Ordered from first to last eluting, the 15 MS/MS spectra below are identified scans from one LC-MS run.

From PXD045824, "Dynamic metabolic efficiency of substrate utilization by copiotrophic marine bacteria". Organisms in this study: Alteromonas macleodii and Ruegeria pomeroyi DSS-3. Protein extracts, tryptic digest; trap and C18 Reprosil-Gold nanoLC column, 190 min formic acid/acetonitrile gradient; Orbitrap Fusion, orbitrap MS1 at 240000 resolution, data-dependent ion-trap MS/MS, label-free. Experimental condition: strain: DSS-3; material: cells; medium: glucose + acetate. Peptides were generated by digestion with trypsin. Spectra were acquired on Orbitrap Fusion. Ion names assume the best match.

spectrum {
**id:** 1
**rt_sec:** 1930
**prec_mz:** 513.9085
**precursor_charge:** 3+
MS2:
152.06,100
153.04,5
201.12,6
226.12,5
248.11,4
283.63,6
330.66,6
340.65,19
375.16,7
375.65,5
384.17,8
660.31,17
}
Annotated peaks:
340.65  b6²⁺
660.31  y5
384.17  b7²⁺
375.16  b7-H2O²⁺
330.66  y5²⁺
283.63  b5²⁺
375.65  b7-NH3²⁺
248.11  b4²⁺
Rank 1: HYGHANSLPQQC[Carbamidomethyl]K (good)

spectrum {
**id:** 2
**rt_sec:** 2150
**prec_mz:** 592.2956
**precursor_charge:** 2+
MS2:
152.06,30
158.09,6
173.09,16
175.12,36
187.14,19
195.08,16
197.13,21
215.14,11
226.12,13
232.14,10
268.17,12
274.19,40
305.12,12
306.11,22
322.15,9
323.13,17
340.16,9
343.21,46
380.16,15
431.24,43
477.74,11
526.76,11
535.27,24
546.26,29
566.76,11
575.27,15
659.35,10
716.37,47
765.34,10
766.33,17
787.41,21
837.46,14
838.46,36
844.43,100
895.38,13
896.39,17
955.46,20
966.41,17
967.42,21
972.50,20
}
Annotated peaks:
844.43  y9
716.37  y7
431.24  y4
175.12  y1
546.26  y5
535.27  y11²⁺
787.41  y8
955.46  y10-NH3
323.13  b3-NH3
195.08  b2-NH3
380.16  b4-NH3
226.12  internal-PQ
526.76  y11-NH3²⁺
477.74  y10-H2O²⁺
659.35  y6
232.14  y2
340.16  b3
322.15  b3-H2O
158.09  y1-NH3
Rank 1: NPQGAGLDAQGR (firm)

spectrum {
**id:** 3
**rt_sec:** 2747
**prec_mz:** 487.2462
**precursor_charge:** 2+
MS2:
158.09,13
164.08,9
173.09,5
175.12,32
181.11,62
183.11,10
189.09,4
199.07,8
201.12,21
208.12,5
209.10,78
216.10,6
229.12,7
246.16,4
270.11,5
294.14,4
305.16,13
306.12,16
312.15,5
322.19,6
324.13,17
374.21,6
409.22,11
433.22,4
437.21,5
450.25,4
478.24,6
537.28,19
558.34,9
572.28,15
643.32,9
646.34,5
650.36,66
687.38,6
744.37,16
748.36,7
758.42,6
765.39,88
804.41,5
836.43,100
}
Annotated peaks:
836.43  y7
765.39  y6
209.10  b2
650.36  y5
181.11  a2
175.12  y1
201.12  internal-LS
537.28  y4
324.13  b3
306.12  b3-H2O
158.09  y1-NH3
305.16  y2-NH3
409.22  a4
183.11  internal-LS-H2O
748.36  y6-NH3
229.12  internal-DL
216.10  internal-SQ
322.19  y2
478.24  parent-H2O²⁺
437.21  b4
433.22  y3-NH3
450.25  y3
Rank 1: HADLSQFR (firm)

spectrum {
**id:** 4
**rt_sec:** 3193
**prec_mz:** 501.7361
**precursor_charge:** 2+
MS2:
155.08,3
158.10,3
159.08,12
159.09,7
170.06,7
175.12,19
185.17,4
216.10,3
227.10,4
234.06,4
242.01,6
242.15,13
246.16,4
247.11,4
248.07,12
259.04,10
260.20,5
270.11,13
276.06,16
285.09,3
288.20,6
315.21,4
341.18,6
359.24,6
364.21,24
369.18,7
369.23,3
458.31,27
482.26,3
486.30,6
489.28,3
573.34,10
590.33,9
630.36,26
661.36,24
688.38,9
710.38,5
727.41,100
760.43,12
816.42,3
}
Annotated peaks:
727.41  y7
458.31  y4
630.36  y6
364.21  y7²⁺
276.06  b2
270.11  internal-PGD
248.07  a2
573.34  y5
359.24  y3
710.38  y7-NH3
482.26  internal-PGDVL
Rank 1: DC[Carbamidomethyl]PGDVLAR (firm)
Likely also present: AGLVATNSIR [z=2] - b3 242.15, y2 288.20, y4 489.28, y5 590.33, y6 661.36, y7 760.43

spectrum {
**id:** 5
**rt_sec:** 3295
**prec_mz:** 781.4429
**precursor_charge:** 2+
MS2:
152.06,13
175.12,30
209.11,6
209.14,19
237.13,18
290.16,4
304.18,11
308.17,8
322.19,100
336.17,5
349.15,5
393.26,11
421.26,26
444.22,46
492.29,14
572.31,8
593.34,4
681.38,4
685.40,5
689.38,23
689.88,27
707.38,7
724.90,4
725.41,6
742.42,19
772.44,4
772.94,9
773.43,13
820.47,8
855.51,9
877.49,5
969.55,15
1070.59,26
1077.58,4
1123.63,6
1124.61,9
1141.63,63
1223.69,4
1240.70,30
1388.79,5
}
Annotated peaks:
322.19  b3
1141.63  y11
444.22  y4
1240.70  y12
175.12  y1
689.88  y13²⁺ M+1
421.26  b4
1070.59  y10
689.38  y13²⁺
209.14  internal-HV-CO
742.42  y7
237.13  internal-HV
969.55  y9
492.29  b5
304.18  b3-H2O
393.26  a4
1124.61  y11-NH3
855.51  y8
572.31  y5
308.17  internal-AHV
820.47  b8
707.38  b7
725.41  y14²⁺ M+1
1123.63  y11-H2O
209.11  internal-AH
685.40  y6
877.49  b9
593.34  b6
724.90  y14²⁺
772.44  parent-H2O²⁺
1223.69  y12-NH3
Rank 1: LAHVATNLGLKPGDR (firm)

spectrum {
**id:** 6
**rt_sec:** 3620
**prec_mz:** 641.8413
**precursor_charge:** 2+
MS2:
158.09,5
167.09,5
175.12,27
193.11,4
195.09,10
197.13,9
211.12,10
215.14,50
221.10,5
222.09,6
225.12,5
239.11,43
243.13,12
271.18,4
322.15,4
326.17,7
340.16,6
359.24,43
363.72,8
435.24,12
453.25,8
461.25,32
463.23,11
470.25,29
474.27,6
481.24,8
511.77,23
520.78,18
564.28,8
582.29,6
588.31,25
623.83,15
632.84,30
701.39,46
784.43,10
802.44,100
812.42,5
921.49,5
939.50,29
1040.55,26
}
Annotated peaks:
802.44  y7
215.14  a2
701.39  y6
359.24  y3
239.11  internal-TH
461.25  y8-H2O²⁺
632.84  parent-H2O²⁺
470.25  y8²⁺
939.50  y8
175.12  y1
1040.55  y9
588.31  y5
511.77  y9-H2O²⁺
520.78  y9²⁺
243.13  b2
463.23  b4-H2O
211.12  internal-TH-CO
784.43  y7-H2O
481.24  b4
453.25  a4
564.28  b5-H2O
326.17  b3-H2O
340.16  internal-THT
582.29  b5
474.27  y4
221.10  internal-TH-H2O
225.12  b2-H2O
921.49  y8-H2O
158.09  y1-NH3
271.18  y2-NH3
322.15  internal-THT-H2O
Rank 1: EITHTINDALR (firm)

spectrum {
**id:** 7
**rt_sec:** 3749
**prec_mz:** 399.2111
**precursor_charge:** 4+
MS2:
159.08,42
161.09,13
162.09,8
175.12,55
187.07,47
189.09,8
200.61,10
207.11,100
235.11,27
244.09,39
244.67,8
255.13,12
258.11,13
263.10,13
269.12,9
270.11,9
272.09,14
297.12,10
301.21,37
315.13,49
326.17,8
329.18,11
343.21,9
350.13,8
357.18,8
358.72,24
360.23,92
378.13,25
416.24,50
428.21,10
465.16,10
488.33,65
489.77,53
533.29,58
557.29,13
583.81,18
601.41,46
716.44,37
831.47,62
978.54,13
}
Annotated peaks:
207.11  internal-SF-CO
360.23  y3
488.33  y4
831.47  y7
533.29  y9²⁺
175.12  y1
489.77  y8²⁺
416.24  y7²⁺
315.13  b4
187.07  b2
601.41  y5
159.08  a2
244.09  internal-DAG
301.21  y5²⁺
716.44  y6
235.11  internal-SF
378.13  internal-FDD
358.72  y6²⁺
583.81  y10²⁺
258.11  b3
161.09  internal-TS-CO
263.10  internal-FD
978.54  y8
297.12  b4-H2O
465.16  internal-SFDD
428.21  b5
343.21  y3-NH3
350.13  internal-SFD
189.09  internal-TS
244.67  y4²⁺
357.18  internal-DAGI
Rank 1: ADAGITSFDDLKGKR (firm)

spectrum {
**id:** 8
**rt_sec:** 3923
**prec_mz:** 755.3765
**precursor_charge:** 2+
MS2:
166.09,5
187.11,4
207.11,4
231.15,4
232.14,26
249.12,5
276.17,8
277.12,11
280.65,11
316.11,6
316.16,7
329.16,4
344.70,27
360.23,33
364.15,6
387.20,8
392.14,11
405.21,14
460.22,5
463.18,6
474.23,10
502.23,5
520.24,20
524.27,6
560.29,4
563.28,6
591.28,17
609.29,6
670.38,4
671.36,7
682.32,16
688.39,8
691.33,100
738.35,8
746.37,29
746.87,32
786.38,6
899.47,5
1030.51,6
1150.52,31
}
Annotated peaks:
360.23  y3
746.87  parent-NH3²⁺
1150.52  b10
746.37  parent-H2O²⁺
344.70  y6²⁺
682.32  b12²⁺
277.12  internal-FE
688.39  y6
671.36  y6-NH3
316.16  b3-H2O
786.38  y7-NH3
524.27  y9²⁺
1030.51  y9-NH3
364.15  internal-SFE
249.12  internal-FE-CO
899.47  y8-NH3
329.16  internal-DGR
187.11  b2
670.38  y6-H2O
Rank 1: VSFEMLDGRDGRK (good)

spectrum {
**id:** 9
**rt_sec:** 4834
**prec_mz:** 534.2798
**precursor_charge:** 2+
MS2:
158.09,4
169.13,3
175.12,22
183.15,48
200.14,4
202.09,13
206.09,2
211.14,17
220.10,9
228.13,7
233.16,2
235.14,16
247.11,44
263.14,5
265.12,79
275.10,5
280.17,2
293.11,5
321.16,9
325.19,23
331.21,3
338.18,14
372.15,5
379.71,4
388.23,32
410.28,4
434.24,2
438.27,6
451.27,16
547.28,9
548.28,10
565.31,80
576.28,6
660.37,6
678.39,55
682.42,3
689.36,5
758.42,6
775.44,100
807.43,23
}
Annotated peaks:
775.44  y6
565.31  y4
265.12  a2
678.39  y5
183.15  internal-PL-CO
388.23  y6²⁺
325.19  internal-PLN
175.12  y1
211.14  internal-PL
451.27  y3
338.18  y2
548.28  y4-NH3
321.16  y2-NH3
228.13  internal-LN
438.27  internal-PLNL
758.42  y6-NH3
293.11  b2
372.15  b3-H2O
275.10  b2-H2O
379.71  y6-NH3²⁺
158.09  y1-NH3
200.14  internal-LN-CO
434.24  y3-NH3
Rank 1: EYPLNLYR (firm)

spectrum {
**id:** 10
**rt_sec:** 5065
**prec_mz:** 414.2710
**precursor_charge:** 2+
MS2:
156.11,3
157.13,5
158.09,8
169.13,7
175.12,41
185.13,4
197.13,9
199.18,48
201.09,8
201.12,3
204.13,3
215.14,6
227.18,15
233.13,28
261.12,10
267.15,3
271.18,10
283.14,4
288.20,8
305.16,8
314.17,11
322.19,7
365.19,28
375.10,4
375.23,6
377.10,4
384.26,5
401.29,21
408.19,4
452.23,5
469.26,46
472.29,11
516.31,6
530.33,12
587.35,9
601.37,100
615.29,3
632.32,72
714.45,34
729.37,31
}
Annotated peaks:
601.37  y5
199.18  a2
175.12  y1
714.45  y6
401.29  y3
227.18  b2
530.33  y4
314.17  internal-LAE
271.18  y2-NH3
201.09  internal-AE
288.20  y2
158.09  y1-NH3
384.26  y3-NH3
157.13  internal-LA-CO
185.13  internal-LA
Rank 1: ILAELLR (firm)

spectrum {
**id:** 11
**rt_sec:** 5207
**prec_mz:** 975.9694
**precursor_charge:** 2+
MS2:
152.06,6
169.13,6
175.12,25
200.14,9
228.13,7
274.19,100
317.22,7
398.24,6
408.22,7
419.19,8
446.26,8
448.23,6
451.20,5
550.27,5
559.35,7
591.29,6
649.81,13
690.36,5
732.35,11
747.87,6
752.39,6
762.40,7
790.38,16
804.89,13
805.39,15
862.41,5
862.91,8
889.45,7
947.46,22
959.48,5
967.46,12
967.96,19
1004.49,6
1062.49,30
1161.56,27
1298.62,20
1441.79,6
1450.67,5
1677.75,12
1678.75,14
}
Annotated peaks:
274.19  y2
1062.49  y10
1161.56  y11
175.12  y1
947.46  y9
1298.62  y12
967.96  parent-NH3²⁺ M+1
790.38  b8
805.39  y16²⁺ M+1
1678.75  b17 M+1
804.89  y16²⁺
649.81  y12²⁺
1677.75  b17
967.46  parent-NH3²⁺
200.14  a2
862.91  y17²⁺ M+1
228.13  b2
889.45  b9
591.29  y5
1004.49  b10
747.87  y14²⁺
690.36  y6
862.41  y17²⁺
Rank 1: NLDGGPVHVDGAEVMADVR (firm)

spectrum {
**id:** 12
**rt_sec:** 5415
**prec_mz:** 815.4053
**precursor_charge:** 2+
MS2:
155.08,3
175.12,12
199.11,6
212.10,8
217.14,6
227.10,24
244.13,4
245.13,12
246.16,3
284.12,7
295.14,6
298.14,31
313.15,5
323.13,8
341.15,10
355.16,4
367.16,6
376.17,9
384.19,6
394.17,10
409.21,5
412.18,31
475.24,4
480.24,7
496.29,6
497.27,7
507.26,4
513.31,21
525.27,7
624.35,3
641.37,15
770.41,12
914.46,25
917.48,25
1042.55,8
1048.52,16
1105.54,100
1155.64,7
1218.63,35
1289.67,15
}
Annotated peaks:
1105.54  y10
1218.63  y11
298.14  internal-PEA
412.18  b5
917.48  y8
227.10  internal-PE
513.31  y5
1048.52  y9
641.37  y6
1289.67  y12
770.41  y7
175.12  y1
394.17  b5-H2O
341.15  b4
323.13  b4-H2O
212.10  b3
497.27  a6
284.12  internal-GPE
525.27  b6
384.19  a5
199.11  internal-PE-CO
496.29  y5-NH3
313.15  a4
507.26  b6-H2O
355.16  internal-EQP
155.08  internal-GP
624.35  y6-NH3
Rank 1: GGPEAIGMFEQPAAVR (firm)

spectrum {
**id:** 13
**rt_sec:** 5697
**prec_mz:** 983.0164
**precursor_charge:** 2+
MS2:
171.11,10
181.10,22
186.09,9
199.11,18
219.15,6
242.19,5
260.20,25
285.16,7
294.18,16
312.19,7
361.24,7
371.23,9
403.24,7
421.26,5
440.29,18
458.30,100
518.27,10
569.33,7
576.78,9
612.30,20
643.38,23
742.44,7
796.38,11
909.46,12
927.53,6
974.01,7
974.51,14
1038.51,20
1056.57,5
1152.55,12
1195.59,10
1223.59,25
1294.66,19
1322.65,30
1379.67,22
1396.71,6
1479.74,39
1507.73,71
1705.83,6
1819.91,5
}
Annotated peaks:
458.30  y4
1507.73  b13
1479.74  a13
1322.65  b11
260.20  y2
1223.59  b10
643.38  y6
181.10  internal-PT-H2O
1379.67  b12
612.30  b10²⁺
1038.51  b8
1294.66  a11
199.11  internal-PT
440.29  y4-H2O
294.18  internal-PTI-H2O
974.51  parent-NH3²⁺
909.46  b7
1152.55  b9
796.38  b6
518.27  b4
1195.59  a10
171.11  internal-AV
576.78  b9²⁺
186.09  internal-NA
312.19  internal-PTI
361.24  y3
742.44  y7
569.33  y5-NH3
403.24  b3
285.16  internal-NAV
974.01  parent-H2O²⁺
219.15  a2
1705.83  b15
927.53  y9
1056.57  y10
242.19  y2-H2O
Rank 1: FVRDFMLENAVGQPTIK (firm)

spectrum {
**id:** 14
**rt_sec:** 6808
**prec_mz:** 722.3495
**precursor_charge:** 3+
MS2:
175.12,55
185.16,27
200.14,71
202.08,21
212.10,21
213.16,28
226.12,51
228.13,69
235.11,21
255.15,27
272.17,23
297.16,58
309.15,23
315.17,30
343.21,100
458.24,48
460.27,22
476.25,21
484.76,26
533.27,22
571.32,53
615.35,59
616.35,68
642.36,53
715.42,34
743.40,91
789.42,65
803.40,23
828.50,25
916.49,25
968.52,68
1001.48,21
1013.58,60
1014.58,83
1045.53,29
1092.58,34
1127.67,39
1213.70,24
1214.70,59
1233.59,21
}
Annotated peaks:
343.21  y3
743.40  y7
968.52  y9
297.16  internal-SNL-H2O
175.12  y1
571.32  y5
642.36  y6
458.24  y4
315.17  internal-SNL
255.15  y2-NH3
484.76  y9²⁺
272.17  y2
533.27  b5
476.25  y9-NH3²⁺
Rank 1: FASNLVDFGMDPQTAIDAPR (good)

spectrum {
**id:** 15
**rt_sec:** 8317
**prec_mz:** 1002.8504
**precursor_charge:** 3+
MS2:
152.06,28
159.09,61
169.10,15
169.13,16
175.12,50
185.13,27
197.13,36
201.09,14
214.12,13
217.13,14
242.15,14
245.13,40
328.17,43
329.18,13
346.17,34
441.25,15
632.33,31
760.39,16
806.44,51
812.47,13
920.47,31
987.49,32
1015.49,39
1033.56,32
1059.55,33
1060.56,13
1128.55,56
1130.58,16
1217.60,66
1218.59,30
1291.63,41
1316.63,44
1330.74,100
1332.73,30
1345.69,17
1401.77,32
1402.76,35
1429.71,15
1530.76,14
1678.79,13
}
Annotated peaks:
1217.60  y12
175.12  y1
1059.55  y10
987.49  b9
632.33  y6
185.13  b2
1130.58  y11
760.39  y7
329.18  internal-LQS
Rank 1: ALMLEGTRDFPLGFLQSAAEVQALSGER (good)